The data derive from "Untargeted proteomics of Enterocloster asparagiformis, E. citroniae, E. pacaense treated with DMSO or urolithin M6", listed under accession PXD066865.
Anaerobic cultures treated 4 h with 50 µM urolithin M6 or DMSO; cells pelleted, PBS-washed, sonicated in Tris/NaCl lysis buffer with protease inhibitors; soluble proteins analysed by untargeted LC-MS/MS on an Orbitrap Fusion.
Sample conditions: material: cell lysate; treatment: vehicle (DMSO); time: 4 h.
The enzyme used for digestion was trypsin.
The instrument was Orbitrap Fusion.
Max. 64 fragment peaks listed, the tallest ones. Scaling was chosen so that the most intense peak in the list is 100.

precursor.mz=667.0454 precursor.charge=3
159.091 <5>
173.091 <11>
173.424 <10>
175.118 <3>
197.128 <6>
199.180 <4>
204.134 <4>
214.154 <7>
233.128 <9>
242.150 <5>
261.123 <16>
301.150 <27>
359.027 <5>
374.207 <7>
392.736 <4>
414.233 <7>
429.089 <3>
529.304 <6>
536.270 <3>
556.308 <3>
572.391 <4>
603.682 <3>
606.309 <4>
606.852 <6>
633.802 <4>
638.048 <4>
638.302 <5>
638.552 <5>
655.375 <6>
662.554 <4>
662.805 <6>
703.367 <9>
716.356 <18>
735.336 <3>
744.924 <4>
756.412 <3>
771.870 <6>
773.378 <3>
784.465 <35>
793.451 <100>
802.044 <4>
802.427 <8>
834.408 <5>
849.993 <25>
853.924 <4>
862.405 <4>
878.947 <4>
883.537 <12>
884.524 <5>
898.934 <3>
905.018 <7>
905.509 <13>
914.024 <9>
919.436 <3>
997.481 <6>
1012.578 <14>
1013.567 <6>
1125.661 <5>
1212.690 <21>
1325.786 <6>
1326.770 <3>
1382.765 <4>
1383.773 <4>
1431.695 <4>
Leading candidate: TAQLPYISLEVPDRVIGK (0.99)
PTMs: none; Theoretical neutral mass: 1998.1150 Da; Error: -0.3 ppm; Cleavages seen: 12 of 17; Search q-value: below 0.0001
Marked peaks: y2+ at 204.134, y5+ at 572.391, y7+ at 784.465, y7++ at 392.736, y8+ at 883.537, y9+ at 1012.578, y10+ at 1125.661, y11+ at 1212.690, y11++ at 606.852, y12+ at 1325.786, y13++ at 744.924, y14++ at 793.451, y15++ at 849.993, y16++ at 914.024, b2+ at 173.091, b3+ at 301.150, b4+ at 414.233, y16-H2O++ at 905.018, y16-NH3++ at 905.509, int VP at 197.128, int QL-CO at 214.154, int PY-CO at 233.128, int QL at 242.150, int PY at 261.123, int LPY at 374.207, int PYISLE at 703.367